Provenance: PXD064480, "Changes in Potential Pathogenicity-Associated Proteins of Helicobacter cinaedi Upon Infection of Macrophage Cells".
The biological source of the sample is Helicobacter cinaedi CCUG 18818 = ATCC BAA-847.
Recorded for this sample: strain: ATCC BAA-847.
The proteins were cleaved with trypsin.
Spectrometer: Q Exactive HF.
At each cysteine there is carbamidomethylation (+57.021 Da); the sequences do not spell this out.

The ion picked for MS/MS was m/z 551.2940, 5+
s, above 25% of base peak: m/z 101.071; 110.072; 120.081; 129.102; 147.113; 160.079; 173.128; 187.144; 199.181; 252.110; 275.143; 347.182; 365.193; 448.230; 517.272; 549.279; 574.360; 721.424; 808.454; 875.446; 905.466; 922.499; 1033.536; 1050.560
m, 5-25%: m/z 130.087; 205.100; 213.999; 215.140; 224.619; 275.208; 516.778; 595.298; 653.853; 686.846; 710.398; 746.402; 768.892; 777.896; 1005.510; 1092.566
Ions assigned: 101.07: Imm-Q | 110.07: Imm-H | 120.08: Imm-F | 129.10: y1-H2O | 130.09: y1-NH3 | 147.11: y1 | 187.14: internal LT-CO | 215.14: internal LT | 224.62: b4-H2O 2+ | 252.11: b2 | 275.14: b5-H2O 2+ | 275.21: y2 | 347.18: b3-H2O | 365.19: b3 | 448.23: b4-H2O | 516.78: y9-H2O 2+ | 517.27: y9-NH3 2+ | 549.28: b5-H2O | 574.36: y5 | 721.42: y6 | 808.45: y7 | 905.47: y8-NH3 | 922.50: y8 | 1033.54: y9-NH3 | 1050.56: y9
Peptide matches: {"HNLTTSQNVHGISLSIQNSFGELKK": "90%"}
Modified residues: none; Molecular formula: C119H194N36O39; Matched intensity: 72%; Bond coverage: 9 of 24; Protein: Methyl-accepting chemotaxis protein (HCBAA847_1288, A0AAI8MNK5); Measured neutral mass: 2751.434 Da; Residues whose order the peaks leave open: H1-N2, T4-I16, G21-L23